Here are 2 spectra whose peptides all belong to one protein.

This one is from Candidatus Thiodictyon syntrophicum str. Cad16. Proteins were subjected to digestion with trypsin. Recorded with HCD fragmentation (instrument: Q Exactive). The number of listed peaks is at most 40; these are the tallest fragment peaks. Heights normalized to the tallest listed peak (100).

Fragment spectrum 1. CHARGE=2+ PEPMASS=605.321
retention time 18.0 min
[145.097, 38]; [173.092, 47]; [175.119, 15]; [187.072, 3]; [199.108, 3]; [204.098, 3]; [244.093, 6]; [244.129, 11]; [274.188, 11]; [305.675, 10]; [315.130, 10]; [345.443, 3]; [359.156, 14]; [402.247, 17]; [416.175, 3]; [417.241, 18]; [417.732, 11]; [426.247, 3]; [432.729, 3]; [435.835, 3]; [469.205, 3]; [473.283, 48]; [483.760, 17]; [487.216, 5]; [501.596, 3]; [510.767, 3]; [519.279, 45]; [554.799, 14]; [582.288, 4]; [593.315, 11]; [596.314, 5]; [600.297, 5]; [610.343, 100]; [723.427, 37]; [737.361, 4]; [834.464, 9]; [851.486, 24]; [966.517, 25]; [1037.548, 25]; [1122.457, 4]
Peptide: TAADQLHAQVR (confidence 99%)
Matched peaks:
ion	m/z
y1	175.12
y2	274.19
y3	402.25
y4	473.28
y5	610.34
y5++	305.68
y6	723.43
y7	851.49
y7++	426.25
y8	966.52
y8++	483.76
y9	1037.55
y9++	519.28
y10++	554.80
b2	173.09
b3	244.13
b4	359.16
b5	487.22
b6	600.30
b7	737.36
y5-NH3	593.32
y7-NH3	834.46
y7-NH3++	417.73
y9-NH3++	510.77
b5-H2O	469.21
b6-H2O	582.29
a2	145.10
precursor-H2O++	596.31
int AD	187.07
int DQ	244.09
int ADQ	315.13

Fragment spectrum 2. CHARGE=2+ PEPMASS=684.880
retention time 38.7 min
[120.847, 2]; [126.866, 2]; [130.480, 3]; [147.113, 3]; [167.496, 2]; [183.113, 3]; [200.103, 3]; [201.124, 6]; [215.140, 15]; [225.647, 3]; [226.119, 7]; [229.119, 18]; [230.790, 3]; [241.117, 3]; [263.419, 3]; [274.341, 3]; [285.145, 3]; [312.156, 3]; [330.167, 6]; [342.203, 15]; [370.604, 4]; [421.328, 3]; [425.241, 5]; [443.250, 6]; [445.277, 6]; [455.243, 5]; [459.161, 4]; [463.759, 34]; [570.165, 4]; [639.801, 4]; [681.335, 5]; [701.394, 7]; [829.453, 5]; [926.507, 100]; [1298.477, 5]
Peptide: LDLTPQQQAQVK (confidence 99%)
Matched peaks:
ion	m/z
y1	147.11
y4	445.28
y6	701.39
y7	829.45
y8	926.51
y8++	463.76
b2	229.12
b3	342.20
b4	443.25
y8-NH3++	455.24
b4-H2O	425.24
a2	201.12
int QA	200.10
int LT	215.14
int PQ	226.12
int DLT-H2O	312.16
int DLT	330.17
int PQQQAQ	681.34

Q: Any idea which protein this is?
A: Uncharacterized protein (THSYN_03460, A0A2K8U3F3).

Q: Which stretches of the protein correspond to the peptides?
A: LDLTPQQQAQVK (47-58), TAADQLHAQVR (66-76).

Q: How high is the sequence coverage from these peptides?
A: 11% (23 of 205 residues).